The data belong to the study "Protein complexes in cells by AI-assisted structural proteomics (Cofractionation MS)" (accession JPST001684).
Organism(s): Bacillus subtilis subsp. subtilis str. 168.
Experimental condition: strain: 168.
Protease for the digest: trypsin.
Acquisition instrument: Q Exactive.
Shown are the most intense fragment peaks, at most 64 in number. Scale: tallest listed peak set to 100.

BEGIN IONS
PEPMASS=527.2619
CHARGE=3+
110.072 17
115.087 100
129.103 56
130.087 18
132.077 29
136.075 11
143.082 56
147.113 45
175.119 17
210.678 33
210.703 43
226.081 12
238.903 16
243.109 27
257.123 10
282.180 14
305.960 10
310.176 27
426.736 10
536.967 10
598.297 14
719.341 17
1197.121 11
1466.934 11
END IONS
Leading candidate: AANQVEDKREEYK
Conf.: very high
Mods: none | Formula: C66H106N20O25 | Calculated mass: 1578.7638 Da | Intensity explained: 64% | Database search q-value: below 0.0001 | Protein match: Uncharacterized protein YwdA (ywdA, P39609) | Measured neutral mass: 1578.764 Da | Residues the ladder does not order: V5-D7, K8-E11
Interpreted peaks: 147.113 = y1; 310.176 = y2; 426.736 = y6^2; 598.297 = y9^2; 719.341 = y11^2; 143.082 = b2; 257.123 = b3; 129.103 = y1-H2O; 130.087 = y1-NH3; 115.087 = a2; 243.109 = NQ internal; 136.075 = imm. Y